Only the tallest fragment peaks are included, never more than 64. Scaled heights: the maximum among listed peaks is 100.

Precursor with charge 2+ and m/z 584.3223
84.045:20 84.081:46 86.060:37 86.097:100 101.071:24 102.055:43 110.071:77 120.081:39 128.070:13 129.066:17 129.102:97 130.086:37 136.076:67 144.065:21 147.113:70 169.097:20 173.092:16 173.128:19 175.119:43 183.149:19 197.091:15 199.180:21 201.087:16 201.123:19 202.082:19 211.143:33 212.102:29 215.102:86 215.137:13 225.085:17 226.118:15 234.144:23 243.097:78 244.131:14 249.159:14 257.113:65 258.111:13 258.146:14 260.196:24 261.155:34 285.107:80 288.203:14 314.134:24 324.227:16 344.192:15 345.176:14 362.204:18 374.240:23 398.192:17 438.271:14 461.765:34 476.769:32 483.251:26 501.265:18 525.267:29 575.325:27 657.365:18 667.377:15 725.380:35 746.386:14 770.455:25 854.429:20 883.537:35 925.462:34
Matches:
1) [Delta:H(2)C(2)]-EELLRPQEK (prob. 0.80)
Observed mass: 1166.630 Da
Peak identities: imm. L/I (86.097), y1-H2O (129.102), b2 (285.107), y1 (147.113), a2 (257.113), imm. K-NH3 (84.081), imm. E (102.055), y1-NH3 (130.086), y7 (883.537), y4-H2O (483.251), y6 (770.455), imm. Q (101.071), imm. E-H2O (84.045), y4 (501.265), y5 (657.365), b3 (398.192), b5 (667.377), y2-H2O (258.146), a1 (128.070)

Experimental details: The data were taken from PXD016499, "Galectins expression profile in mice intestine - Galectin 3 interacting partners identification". Sample: Mus musculus. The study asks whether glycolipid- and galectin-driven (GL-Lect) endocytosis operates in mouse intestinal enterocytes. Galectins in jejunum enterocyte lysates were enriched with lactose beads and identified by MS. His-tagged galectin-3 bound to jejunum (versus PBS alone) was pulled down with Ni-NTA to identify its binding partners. Sample conditions: strain: C57BL/6; material: jejunum enterocytes. Enzyme: trypsin. Ions fragmented via HCD.